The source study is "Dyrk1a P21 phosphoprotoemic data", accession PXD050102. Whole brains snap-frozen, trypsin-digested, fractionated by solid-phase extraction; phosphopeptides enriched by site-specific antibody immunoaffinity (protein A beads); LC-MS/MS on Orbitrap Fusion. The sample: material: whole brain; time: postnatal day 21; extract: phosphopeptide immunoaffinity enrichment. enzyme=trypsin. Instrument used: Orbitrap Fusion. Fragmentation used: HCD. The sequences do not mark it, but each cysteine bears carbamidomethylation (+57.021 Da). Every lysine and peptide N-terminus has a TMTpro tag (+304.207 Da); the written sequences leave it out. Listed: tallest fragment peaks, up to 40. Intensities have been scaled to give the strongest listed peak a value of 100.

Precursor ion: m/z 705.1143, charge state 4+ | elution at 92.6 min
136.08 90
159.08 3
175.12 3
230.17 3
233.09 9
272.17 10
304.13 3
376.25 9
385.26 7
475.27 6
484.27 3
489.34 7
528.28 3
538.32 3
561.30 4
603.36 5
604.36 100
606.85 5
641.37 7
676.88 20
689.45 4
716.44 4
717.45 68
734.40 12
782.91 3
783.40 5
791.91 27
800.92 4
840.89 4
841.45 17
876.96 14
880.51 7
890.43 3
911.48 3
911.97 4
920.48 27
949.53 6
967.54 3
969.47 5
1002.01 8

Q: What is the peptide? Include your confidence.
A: ALDIYSAVDDAS[Phospho]HEKELPR (confident, 99%)

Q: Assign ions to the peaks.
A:
Y immonium: 136.08
int SA: 159.08
y1: 175.12
y2: 272.17
b1: 376.25
y3: 385.26
b2: 489.34
y6++: 538.32
b3: 604.36
y7++: 606.85
y8-H3PO4++: 641.37
y9-H3PO4++: 676.88
a4: 689.45
b4: 717.45
y10-H3PO4++: 734.40
y11-H3PO4++: 791.91
y11++: 840.89
y12-H3PO4++: 841.45
y13-H3PO4++: 876.96
b5: 880.51
y12++: 890.43
y14-H3PO4++: 920.48
b6-H2O: 949.53
b6: 967.54
y14++: 969.47
y15-H3PO4++: 1002.01

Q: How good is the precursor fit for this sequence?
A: Using the theoretical m/z of 705.1133, one obtains an error of +1.4 ppm.

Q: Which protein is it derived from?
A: Cocaine- and amphetamine-regulated transcript protein (Cartpt, P56388), residues 37 to 55.

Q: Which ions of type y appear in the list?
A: y1, y2, y3, y6, y7, y11, y12 and y14.